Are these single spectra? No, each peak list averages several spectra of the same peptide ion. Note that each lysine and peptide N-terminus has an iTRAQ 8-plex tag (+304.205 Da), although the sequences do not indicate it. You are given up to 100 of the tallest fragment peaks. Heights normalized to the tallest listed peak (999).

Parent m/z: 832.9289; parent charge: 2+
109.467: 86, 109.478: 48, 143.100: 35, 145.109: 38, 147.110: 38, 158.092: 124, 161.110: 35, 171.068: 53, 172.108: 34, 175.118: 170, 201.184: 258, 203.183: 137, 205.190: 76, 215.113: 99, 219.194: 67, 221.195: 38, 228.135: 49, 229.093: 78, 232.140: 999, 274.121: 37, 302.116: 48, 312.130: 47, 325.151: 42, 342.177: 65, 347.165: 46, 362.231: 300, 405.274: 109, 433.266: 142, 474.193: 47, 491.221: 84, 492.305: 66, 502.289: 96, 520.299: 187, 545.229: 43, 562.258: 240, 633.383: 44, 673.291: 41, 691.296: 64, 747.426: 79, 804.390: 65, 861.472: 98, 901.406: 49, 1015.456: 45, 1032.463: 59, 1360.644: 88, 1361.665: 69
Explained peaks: y1 = 175.12, y2 = 232.14, y3 = 347.17, y5 = 491.22, y6 = 562.26, y7 = 691.30, y8 = 804.39, y10 = 1032.46, b1 = 362.23, b2 = 433.27, b3 = 520.30, b4 = 633.38, b5 = 747.43, b6 = 861.47, y1-NH3 = 158.09, y2-NH3 = 215.11, y5-NH3 = 474.19, y6-NH3 = 545.23, y7-H2O = 673.29, y9-NH3 = 901.41, y10-NH3 = 1015.46, b3-H2O = 502.29, a2 = 405.27, a3 = 492.31, IN internal = 228.14, NN internal = 229.09, INN internal = 342.18
Best hit: GASINNLEAGSDGR, 0.99
Elemental formula: C60[13C]7H113N22[15N]O26
Theoretical neutral mass: 1663.8432 Da
Cleavages seen: 12 of 13
Taxon: Arabidopsis thaliana
Residues whose order the peaks leave open: G10-S11

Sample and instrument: The sample under study is from Arabidopsis thaliana. Fragmented using HCD.